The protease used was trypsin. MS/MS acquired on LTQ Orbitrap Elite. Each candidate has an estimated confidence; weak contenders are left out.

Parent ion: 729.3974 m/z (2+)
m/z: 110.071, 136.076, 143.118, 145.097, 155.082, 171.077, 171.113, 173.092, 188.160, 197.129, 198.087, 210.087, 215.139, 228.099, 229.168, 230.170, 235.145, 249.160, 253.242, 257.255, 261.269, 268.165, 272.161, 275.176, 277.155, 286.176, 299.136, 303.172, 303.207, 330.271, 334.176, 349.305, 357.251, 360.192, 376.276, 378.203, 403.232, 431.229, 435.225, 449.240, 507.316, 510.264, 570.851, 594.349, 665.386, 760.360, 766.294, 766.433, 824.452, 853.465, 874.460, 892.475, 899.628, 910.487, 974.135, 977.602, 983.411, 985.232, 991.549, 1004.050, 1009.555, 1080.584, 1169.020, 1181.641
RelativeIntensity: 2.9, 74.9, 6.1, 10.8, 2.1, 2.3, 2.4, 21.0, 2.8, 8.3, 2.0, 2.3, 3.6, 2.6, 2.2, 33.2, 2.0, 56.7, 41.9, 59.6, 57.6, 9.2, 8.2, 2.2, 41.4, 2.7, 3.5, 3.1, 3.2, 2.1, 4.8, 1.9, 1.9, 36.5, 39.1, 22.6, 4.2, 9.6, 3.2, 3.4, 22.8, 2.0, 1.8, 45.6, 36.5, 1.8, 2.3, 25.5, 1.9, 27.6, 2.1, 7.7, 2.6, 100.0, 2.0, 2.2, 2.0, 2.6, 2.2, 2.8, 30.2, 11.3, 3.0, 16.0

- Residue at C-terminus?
  Lysine (K).

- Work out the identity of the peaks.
  376.276 -> y1, 507.316 -> y2, 594.349 -> y3, 665.386 -> y4, 766.433 -> y5, 853.465 -> y6, 910.487 -> y7, 1009.555 -> y8, 1080.584 -> y9, 1181.641 -> y10, 277.155 -> b2, 378.203 -> b3, 449.240 -> b4, 892.475 -> y7-H2O, 991.549 -> y8-H2O, 360.192 -> b3-H2O, 431.229 -> b4-H2O, 249.160 -> a2, 143.118 -> int. AV-CO, 145.097 -> int. TA-CO, 155.082 -> int. TA-H2O, 171.113 -> int. AV, 173.092 -> int. TA, 197.129 -> int. LT-H2O, 215.139 -> int. LT, 268.165 -> int. LTA-H2O, 272.161 -> int. TAV, 286.176 -> int. LTA, 136.076 -> imm. Y, 230.170 -> cleaved tag

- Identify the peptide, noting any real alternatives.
  YLTAVGSTASMK[TMT6plex] 0.99

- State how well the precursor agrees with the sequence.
  Calculated m/z 729.3972 implies an error of +0.3 ppm.

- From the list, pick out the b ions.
  b2, b3 and b4.

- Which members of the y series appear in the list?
  y1, y2, y3, y4, y5, y6, y7, y8, y9 and y10.